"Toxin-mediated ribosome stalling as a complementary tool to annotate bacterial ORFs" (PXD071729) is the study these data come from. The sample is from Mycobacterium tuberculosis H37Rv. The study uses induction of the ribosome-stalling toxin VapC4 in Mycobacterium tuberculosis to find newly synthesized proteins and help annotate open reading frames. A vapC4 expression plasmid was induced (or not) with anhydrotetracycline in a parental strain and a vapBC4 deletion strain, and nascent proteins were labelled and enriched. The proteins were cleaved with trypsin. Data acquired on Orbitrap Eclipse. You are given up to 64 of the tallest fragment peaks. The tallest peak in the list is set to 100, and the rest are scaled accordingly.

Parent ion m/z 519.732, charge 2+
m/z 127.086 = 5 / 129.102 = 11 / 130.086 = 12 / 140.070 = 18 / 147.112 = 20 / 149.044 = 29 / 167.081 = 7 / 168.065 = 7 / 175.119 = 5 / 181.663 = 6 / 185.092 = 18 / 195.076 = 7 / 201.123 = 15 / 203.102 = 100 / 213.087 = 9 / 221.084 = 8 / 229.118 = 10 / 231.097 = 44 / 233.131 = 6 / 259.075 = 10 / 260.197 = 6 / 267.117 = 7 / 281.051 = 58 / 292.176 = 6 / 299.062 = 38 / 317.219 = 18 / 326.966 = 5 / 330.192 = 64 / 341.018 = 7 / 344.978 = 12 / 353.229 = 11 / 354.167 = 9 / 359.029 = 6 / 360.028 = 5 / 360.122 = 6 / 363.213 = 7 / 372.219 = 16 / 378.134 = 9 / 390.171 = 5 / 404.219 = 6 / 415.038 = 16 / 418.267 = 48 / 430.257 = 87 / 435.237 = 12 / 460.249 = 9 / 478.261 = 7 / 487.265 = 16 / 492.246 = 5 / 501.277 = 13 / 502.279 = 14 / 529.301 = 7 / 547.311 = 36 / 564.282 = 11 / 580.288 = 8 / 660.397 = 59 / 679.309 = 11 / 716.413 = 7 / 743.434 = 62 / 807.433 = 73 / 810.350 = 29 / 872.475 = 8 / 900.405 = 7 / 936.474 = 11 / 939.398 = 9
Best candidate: VEMDEPYR - high
Mods: none
Formula: C44H67N11O16S
Monoisotopic mass: 1037.4488 Da
Intensity explained: 8%
Bonds covered: 6 of 7
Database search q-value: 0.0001
From protein: Uncharacterized protein Rv2568c (Rv2568c, P9WL95)
Position in protein: 160-167
Fragment ions:
m/z 175.119: y1
m/z 435.237: y3
m/z 564.282: y4
m/z 679.309: y5
m/z 810.350: y6
m/z 939.398: y7
m/z 229.118: b2
m/z 201.123: a2
Probable co-eluting peptide: TEM(ox)LETGLK/2 at m/z 519.26, with y1 147.112, b2 231.097, y2 260.197, y3 317.219, b3 378.134, y4 418.267, y5 547.311, y6 660.397, y7 807.433, y8 936.474